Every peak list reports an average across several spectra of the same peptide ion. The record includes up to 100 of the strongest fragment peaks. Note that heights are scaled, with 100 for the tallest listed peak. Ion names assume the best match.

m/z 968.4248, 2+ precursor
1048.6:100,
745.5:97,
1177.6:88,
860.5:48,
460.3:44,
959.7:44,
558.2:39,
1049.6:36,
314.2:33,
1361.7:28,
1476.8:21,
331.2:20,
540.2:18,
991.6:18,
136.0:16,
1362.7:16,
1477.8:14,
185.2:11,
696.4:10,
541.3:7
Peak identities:
- 745.5: y7+
- 860.5: y8+
- 991.6: y9+
- 1048.6: y10+
- 1177.6: y11+
- 1361.7: y13+
- 1476.8: y14+
- 331.2: b3+
- 314.2: b3-NH3+
- 558.2: b5-NH3+
- 460.3: y4+ or b4+
- 959.7: precursor-H2O++
- 1049.6: y10+ M+1
- 1362.7: y13+ M+1
- 1477.8: y14+ M+1
Best candidate: QAMEDAIEGMN[+0.9840]GLDLDGR
Confidence: firm
Molecular formula: C77H126N22O32S2
Monoisotopic mass: 1934.8350 Da
Intensity explained: 91%
Backbone bonds with an ion: 8 of 17

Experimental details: Sample from Zea mays. Frag. method: HCD. Low-resolution MS/MS; allow 0.5 m/z on fragment masses.